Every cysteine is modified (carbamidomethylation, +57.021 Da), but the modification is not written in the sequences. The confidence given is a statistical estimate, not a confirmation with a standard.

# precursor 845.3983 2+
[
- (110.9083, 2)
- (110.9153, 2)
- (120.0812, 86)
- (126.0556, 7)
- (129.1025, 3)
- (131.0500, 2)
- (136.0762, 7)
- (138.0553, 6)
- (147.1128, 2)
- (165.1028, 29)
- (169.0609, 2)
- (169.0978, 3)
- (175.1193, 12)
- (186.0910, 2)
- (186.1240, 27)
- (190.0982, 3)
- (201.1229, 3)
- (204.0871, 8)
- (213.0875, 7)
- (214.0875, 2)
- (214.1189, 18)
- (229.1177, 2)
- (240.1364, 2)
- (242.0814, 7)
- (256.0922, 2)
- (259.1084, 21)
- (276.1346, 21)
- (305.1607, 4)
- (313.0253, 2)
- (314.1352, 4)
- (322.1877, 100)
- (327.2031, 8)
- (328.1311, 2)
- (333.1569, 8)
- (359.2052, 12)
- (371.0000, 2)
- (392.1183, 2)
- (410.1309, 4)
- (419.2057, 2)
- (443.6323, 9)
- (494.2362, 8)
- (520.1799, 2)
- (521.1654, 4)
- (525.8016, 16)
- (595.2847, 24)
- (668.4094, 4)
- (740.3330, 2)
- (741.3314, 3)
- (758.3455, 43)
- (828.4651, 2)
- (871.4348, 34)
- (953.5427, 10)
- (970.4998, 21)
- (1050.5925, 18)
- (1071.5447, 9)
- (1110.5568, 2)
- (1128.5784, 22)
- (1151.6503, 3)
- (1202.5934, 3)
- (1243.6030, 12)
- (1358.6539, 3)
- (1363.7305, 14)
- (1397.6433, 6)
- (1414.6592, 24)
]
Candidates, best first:
- FQGNN(deam)GTVLYTGDFR | confident, 99%
Calculated mass: 1688.7794 Da
Error: +1.5 ppm
Matched intensity: 64%
Species: Homo sapiens
Ions assigned:
175.1193: y1+
322.1877: y2+
494.2362: y4+
595.2847: y5+
758.3455: y6+
871.4348: y7+
970.4998: y8+
1071.5447: y9+
1128.5784: y10+
1243.6030: y11+
1414.6592: y13+
276.1346: b2+
333.1569: b3+
419.2057: y3-H2O+
740.3330: y6-H2O+
1110.5568: y10-H2O+
1397.6433: y13-NH3+
259.1084: b2-NH3+
305.1607: a3+
201.1229: internal TV
120.0812: imm(F)
136.0762: imm(Y)

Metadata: Taxon: Homo sapiens. The method of fragmentation was HCD.